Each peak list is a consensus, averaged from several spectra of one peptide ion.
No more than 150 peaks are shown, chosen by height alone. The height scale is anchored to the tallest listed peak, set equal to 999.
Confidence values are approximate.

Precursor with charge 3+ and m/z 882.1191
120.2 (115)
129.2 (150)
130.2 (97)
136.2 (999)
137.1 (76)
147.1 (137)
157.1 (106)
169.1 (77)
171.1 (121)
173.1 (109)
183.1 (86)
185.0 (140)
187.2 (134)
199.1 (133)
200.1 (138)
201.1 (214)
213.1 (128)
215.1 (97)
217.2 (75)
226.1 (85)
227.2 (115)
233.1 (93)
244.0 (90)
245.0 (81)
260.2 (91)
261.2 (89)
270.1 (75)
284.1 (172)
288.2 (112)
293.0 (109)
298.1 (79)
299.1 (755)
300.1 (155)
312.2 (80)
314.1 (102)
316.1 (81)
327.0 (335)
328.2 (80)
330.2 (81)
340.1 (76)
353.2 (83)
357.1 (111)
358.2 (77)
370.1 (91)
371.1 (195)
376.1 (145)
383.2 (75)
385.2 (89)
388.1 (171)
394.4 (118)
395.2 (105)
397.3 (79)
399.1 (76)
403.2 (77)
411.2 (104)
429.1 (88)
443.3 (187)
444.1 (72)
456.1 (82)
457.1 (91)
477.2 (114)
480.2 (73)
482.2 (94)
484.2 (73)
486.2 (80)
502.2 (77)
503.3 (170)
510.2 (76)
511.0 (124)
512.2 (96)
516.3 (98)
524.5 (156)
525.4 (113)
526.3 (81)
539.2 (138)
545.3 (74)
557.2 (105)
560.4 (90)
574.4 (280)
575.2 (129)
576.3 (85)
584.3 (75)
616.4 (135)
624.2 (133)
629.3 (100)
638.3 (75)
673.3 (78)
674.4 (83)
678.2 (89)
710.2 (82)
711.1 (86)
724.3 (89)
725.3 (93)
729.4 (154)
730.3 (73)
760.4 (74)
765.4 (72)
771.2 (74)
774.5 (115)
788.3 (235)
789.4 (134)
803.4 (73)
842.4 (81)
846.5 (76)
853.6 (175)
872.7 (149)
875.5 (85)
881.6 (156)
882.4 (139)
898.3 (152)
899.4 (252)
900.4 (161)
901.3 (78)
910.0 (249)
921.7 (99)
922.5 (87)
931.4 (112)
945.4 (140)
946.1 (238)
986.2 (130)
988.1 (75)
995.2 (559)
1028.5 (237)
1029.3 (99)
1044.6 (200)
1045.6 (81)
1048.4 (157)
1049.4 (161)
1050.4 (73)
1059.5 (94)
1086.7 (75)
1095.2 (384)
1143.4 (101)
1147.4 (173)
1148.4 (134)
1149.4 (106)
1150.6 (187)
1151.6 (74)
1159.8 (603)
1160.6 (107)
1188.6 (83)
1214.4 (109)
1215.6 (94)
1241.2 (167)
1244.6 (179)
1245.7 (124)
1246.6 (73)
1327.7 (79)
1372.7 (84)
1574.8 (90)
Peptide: YYETVVALMSDKTDGELLLDQLK - near certain, 99%
Mods: none
Elemental formula: C118H190N26O40S
Bonds covered: 20 of 22
Interpreted peaks: 136.2 [imm. Y]; 147.1 [y1]; 260.2 [y2]; 299.1 [a2]; 327.0 [b2]; 371.1 [y3-17]; 388.1 [y3]; 456.1 [b3]; 486.2 [y8^2+ or y4-17]; 503.3 [y4]; 557.2 [b4]; 616.4 [y5]; 638.3 [b5-18]; 729.4 [y6]; 730.3 [y6 isotope]; 842.4 [y7]; 853.6 [y15^2+]; 910.0 [y16^2+]; 945.4 [y17^2+]; 995.2 [y18^2+]; 1028.5 [y9]; 1029.3 [y9 isotope]; 1044.6 [y19^2+]; 1095.2 [y20^2+]; 1143.4 [y10]; 1159.8 [y21^2+]; 1241.2 [y22^2+]; 1244.6 [y11]; 1245.7 [y11 isotope]; 1372.7 [y12]; 1574.8 [y14]

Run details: Source species: Zea mays. Fragmented using HCD. Fragment m/z values are accurate only to about 0.5.